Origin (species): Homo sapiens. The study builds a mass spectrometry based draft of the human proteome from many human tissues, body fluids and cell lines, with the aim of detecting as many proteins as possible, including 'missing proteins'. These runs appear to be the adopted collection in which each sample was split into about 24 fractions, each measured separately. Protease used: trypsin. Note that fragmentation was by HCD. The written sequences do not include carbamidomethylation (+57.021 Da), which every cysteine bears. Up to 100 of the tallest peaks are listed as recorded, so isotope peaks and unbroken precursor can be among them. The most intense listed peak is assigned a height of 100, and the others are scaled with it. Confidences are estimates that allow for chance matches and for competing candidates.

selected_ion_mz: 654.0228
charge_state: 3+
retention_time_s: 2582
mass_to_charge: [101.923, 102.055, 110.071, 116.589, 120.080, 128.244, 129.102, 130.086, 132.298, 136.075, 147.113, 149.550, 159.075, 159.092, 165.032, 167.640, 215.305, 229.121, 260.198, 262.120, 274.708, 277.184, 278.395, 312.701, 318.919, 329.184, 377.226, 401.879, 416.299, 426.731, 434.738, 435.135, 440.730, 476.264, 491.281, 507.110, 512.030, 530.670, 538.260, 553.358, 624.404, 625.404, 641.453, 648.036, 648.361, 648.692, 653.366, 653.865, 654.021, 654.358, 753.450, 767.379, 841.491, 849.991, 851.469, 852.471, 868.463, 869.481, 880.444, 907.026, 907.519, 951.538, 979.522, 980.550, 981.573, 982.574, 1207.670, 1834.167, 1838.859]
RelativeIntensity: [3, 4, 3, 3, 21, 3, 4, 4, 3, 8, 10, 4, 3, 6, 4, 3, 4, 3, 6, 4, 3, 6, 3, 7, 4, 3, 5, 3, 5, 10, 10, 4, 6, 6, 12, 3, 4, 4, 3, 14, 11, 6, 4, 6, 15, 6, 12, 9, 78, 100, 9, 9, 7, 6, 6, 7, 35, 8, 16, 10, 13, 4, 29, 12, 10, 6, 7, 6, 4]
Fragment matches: 147.113 y(1) +K | 260.198 y(2) +I | 416.299 y(3) +R | 553.358 y(4) +H | 277.184 y(4) 2+ | 624.404 y(5) +A | 312.701 y(5) 2+ | 753.450 y(6) +E | 377.226 y(6) 2+ | 868.463 y(7) +D | 434.738 y(7) 2+ | 981.573 y(8) +I | 491.281 y(8) 2+ | 849.991 y(13) 2+ | 262.120 b(2) +FN | 767.379 b(5) +WRY | 880.444 b(6) +L | 440.730 b(6) 2+ | 979.522 b(7) +V | 129.102 y(1)-H2O | 130.086 y(1)-NH3 | 648.036 precursor-H2O 3+ | 648.361 precursor-NH3 3+ | 229.121 internal-ID | 102.055 Imm-E | 110.071 Imm-H | 120.080 Imm-F | 136.075 Imm-Y | 159.092 Imm-W | 625.404 y(5) isotope | 648.692 precursor-NH3 3+ isotope | 982.574 y(8) isotope
Interpretation: FNWRYLVIDEAHRIK
How sure: near certain
Competing matches: n/a
Modifications: none; Elemental formula: C92H138N26O22; Mass error: -0.7 ppm; Explained intensity: 45%; Protein match: SWI/SNF-related matrix-associated actin-dependent regulator of chromatin subfamily A member 5 (SMARCA5, O60264); Organism: Homo sapiens; Residues the ladder does not order: F1-N2, W3-Y5